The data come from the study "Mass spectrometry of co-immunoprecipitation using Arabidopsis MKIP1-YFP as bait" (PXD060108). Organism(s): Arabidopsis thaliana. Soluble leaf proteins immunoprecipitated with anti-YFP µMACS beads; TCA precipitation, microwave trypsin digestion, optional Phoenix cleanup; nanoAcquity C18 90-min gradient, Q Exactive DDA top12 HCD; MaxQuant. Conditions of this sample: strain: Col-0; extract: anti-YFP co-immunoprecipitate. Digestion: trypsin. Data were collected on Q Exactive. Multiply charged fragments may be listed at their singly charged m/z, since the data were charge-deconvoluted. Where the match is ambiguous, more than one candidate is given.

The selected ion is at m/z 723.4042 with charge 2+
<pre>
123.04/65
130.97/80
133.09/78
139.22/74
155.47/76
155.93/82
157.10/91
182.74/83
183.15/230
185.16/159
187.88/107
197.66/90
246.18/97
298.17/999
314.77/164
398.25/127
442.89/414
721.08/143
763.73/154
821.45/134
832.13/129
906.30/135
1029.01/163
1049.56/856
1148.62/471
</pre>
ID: SPIVSAAAFENLVK, 60%
Precursor neutral mass: 1444.794 Da
Fragment matches:
157.10 a(2)
246.18 y(2)
298.17 b(3)
1049.56 y(10)
1148.62 y(11)